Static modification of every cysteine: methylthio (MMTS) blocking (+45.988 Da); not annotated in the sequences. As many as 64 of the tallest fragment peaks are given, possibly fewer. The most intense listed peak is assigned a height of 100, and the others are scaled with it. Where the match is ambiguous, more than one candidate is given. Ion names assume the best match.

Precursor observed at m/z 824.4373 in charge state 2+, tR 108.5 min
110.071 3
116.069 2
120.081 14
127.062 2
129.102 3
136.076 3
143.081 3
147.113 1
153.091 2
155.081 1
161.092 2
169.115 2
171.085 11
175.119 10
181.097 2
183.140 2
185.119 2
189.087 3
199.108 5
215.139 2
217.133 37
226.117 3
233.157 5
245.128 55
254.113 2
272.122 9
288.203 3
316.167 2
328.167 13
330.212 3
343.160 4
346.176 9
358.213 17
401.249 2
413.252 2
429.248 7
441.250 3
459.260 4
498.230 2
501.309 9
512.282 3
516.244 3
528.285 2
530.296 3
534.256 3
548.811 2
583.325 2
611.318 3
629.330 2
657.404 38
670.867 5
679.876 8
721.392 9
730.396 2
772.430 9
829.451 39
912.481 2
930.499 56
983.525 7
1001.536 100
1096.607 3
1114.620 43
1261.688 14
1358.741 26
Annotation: [(175.119, "y1"), (288.203, "y2"), (501.309, "y5"), (657.404, "y7"), (772.430, "y8"), (829.451, "y9"), (930.499, "y10"), (1001.536, "y11"), (1114.620, "y12"), (1261.688, "y13"), (1358.741, "y14"), (679.876, "y14²⁺"), (730.396, "y15²⁺"), (189.087, "b2"), (534.256, "b5"), (413.252, "y4-NH3"), (912.481, "y10-H2O"), (983.525, "y11-H2O"), (1096.607, "y12-H2O"), (548.811, "y12-H2O²⁺"), (670.867, "y14-H2O²⁺"), (721.392, "y15-H2O²⁺"), (272.122, "b3-H2O"), (516.244, "b5-H2O"), (629.330, "b6-H2O"), (161.092, "a2"), (143.081, "int AA"), (181.097, "int TP-H2O"), (199.108, "int TP"), (217.133, "int PF-CO"), (245.128, "int PF"), (328.167, "int TPF-H2O"), (343.160, "int DGVA"), (346.176, "int TPF"), (358.213, "int PFI"), (429.248, "int PFIA"), (459.260, "int TPFI"), (530.296, "int PFIAT"), (120.081, "immonium F")]
Putative peptide: TSTPFIATGDGVAAALR [almost certain]
Modifications: none
Intensity explained: 89%
Precursor neutral mass: 1646.860 Da
Stretches of unproven order: T1-S2, G11-V12

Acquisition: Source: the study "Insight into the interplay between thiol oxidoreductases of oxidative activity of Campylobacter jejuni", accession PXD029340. Source organism: Campylobacter jejuni subsp. jejuni 81116. Conditions of this sample: strain: 81116; genome: CP000814; material: cells; extract: periplasmic proteins (osmotic shock, TCA precipitation); medium: BHI with 5% fetal bovine serum; time: 16-18 h; setting: microaerobic, 37 °C. The digestion used trypsin. MS/MS acquired on Q Exactive.